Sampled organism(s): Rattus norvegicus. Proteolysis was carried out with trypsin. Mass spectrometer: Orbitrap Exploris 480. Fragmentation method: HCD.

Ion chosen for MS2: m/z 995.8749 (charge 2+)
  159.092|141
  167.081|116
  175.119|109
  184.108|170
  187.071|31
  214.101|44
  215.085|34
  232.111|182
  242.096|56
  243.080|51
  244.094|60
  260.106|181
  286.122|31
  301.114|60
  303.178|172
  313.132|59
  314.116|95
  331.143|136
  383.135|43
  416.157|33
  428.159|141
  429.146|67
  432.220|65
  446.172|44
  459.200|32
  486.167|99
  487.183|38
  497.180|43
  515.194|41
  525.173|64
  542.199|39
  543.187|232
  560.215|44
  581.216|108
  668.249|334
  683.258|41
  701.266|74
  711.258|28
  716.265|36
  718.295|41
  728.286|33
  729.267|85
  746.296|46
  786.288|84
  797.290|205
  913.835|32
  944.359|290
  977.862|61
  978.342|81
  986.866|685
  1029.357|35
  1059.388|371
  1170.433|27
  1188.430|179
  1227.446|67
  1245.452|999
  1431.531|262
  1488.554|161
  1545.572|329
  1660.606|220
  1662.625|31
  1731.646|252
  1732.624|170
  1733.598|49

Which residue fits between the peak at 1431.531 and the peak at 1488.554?
The step is 57.023; glycine (G) has residue mass 57.021 and matches it.

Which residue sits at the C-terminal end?
The residue is arginine (R).

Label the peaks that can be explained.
[(175.119, "y1"), (303.178, "y2"), (432.220, "y3"), (581.216, "y4"), (668.249, "y5"), (797.290, "y6"), (944.359, "y7"), (1059.388, "y8"), (1188.430, "y9"), (1245.452, "y10"), (1431.531, "y11"), (716.265, "y11^2"), (1488.554, "y12"), (1545.572, "y13"), (1660.606, "y14"), (1731.646, "y15"), (260.106, "b2"), (331.143, "b3"), (446.172, "b4"), (560.215, "b6"), (746.296, "b7"), (1227.446, "y10-H2O"), (242.096, "b2-H2O"), (243.080, "b2-NH3"), (313.132, "b3-H2O"), (314.116, "b3-NH3"), (428.159, "b4-H2O"), (429.146, "b4-NH3"), (486.167, "b5-NH3"), (542.199, "b6-H2O"), (543.187, "b6-NH3"), (728.286, "b7-H2O"), (729.267, "b7-NH3"), (786.288, "b8-NH3"), (232.111, "a2"), (718.295, "a7"), (986.866, "parent-H2O^2"), (187.071, "AD internal"), (244.094, "ADG internal"), (301.114, "ADGG internal"), (416.157, "DGGW internal"), (159.092, "immonium W")]

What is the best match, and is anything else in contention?
QMADGGWGEDFESC[Methylthio]EQR, 0.99